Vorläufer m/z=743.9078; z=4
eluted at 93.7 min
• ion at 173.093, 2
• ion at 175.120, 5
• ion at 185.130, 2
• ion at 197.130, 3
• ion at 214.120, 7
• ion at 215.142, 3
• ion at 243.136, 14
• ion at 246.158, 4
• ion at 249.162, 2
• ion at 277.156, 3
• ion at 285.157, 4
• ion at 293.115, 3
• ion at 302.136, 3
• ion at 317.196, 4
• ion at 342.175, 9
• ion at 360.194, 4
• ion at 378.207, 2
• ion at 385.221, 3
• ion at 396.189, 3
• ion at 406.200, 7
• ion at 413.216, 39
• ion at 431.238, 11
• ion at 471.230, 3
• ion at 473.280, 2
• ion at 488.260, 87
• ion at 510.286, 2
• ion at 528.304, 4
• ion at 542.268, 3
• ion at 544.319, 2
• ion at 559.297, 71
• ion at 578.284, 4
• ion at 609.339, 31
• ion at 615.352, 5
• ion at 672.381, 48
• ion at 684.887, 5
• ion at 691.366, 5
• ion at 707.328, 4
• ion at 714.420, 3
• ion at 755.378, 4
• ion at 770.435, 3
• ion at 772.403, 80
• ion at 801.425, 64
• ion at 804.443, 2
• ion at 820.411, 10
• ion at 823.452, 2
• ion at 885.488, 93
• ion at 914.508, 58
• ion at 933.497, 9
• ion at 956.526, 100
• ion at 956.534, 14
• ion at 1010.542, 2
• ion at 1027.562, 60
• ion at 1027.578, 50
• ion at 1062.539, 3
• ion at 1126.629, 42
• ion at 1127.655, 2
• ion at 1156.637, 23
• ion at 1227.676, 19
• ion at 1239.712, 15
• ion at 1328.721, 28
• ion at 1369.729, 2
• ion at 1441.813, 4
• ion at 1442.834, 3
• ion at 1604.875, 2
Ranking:
1. (+57.02)-VGAGAPVYLAAVLEYLTAEILELAGNAAR, fair
Precursor neutral mass: 2971.602 Da
Fragment assignments: 175.120 [y1], 246.158 [y2], 317.196 [y3], 431.238 [y4], 488.260 [y5], 559.297 [y6], 672.381 [y7], 801.425 [y8], 914.508 [y9], 1156.637 [y11], 1227.676 [y12], 1328.721 [y13], 1441.813 [y14], 1604.875 [y15], 214.120 [b2], 285.157 [b3], 342.175 [b4], 413.216 [b5], 609.339 [b7], 772.403 [b8], 885.488 [b9], 956.526 [b10], 1027.562 [b11], 1126.629 [b12], 1239.712 [b13], 471.230 [y5-17], 542.268 [y6-17], 385.221 [a5], 173.093 [int. TA], 185.130 [int. LA], 197.130 [int. PV], 215.142 [int. LT], 243.136 [int. LE], 249.162 [int. YL-28], 277.156 [int. YL], 293.115 [int. EY], 302.136 [int. TAE], 360.194 [int. PVY], 378.207 [int. YLT], 406.200 [int. LEY], 473.280 [int. PVYL], 544.319 [int. PVYLA], 615.352 [int. PVYLAA]

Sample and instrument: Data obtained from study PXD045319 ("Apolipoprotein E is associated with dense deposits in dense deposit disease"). Sample source (organism): Homo sapiens. The sample: material: laser-microdissected glomeruli (FFPE kidney biopsy); clinical group: dense deposit disease. Cleavage enzyme: trypsin.